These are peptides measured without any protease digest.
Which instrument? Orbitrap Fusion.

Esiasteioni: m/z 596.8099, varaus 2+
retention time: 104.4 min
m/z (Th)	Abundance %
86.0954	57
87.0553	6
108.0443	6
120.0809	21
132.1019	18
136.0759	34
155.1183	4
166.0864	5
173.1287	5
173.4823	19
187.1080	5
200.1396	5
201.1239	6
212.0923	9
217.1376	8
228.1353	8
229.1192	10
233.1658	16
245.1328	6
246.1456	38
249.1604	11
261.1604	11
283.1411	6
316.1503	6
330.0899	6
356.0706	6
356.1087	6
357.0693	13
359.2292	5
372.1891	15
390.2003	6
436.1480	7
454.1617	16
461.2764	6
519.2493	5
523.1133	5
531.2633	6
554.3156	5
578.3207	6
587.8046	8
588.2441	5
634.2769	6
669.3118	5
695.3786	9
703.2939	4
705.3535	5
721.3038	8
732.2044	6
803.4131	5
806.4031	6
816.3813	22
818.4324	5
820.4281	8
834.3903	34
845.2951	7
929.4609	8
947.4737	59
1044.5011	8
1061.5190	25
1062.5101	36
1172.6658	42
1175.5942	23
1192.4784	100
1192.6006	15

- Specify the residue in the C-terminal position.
  That is leucine or isoleucine (L/I).

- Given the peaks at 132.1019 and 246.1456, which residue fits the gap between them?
  A residue mass of 114.0429, that of asparagine (N), matches the observed gap of 114.0437.

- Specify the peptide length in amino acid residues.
  A total of 10 residues.

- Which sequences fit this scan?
  FLEEDSLLNI, probability 0.99

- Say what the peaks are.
  Imm-L/I 86.0954, Imm-N 87.0553, Imm-F 120.0809, y1 132.1019, int(SL-28) 173.1287, int(SL) 201.1239, y2-18 228.1353, y2-17 229.1192, a2 233.1658, y2 246.1456, b2 261.1604, int(DSL) 316.1503, y3 359.2292, b3-18 372.1891, b3 390.2003, b4 519.2493, p-18^2+ 587.8046, b5 634.2769, b6-18 703.2939, b6 721.3038, y7 803.4131, b7-18 816.3813, b7 834.3903, b8-18 929.4609, b8 947.4737, b9-17 1044.5011, b9 1061.5190

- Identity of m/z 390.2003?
  m/z: 390.2003 | Ion: b3 | Description: the first 3 residues (FLE), charge 1+